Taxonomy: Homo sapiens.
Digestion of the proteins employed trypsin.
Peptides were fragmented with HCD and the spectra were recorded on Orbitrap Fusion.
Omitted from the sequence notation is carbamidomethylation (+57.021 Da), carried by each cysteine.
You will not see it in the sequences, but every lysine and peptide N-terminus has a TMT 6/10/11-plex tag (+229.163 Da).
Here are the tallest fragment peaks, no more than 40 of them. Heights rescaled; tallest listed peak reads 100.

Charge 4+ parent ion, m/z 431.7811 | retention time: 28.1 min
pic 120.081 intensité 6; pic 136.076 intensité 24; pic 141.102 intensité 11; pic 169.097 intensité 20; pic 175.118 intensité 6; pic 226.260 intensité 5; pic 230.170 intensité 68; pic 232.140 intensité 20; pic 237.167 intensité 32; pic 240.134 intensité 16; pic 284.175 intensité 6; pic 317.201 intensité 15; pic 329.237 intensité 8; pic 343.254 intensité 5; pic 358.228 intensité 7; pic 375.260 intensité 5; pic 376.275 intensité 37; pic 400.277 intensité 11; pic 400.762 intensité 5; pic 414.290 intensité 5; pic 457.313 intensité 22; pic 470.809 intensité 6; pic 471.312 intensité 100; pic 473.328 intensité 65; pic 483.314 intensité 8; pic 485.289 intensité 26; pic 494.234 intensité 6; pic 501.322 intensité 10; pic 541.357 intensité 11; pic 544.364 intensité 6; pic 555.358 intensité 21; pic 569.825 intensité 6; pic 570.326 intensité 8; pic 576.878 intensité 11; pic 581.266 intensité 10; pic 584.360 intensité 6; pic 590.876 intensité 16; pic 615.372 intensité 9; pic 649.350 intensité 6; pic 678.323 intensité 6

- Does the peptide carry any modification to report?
  No modifications to list.

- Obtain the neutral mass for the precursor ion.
  Evaluating 4 × (m/z − 1.00728) gives 1723.095 Da.

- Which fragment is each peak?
  471.31 = b5^2, 230.17 = tag ion, 473.33 = y2, 376.28 = y1, 237.17 = y2^2, 485.29 = b3, 555.36 = b7^2, 169.10 = int PA, 240.13 = int PAA, 590.88 = b8^2, 317.20 = b1, 141.10 = int PA-28, 584.36 = b4, 544.36 = y3

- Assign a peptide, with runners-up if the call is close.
    SPAVKPAAAPK (very high, 99%)

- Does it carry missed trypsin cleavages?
  No, none.

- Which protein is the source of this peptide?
  Nucleolar and coiled-body phosphoprotein 1 (NOLC1, Q14978), residues 397 to 407.

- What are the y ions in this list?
  y1, y2 and y3.

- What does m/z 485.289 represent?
  At m/z 485.289: b3, corresponding to the first 3 residues (SPA), charge 1+.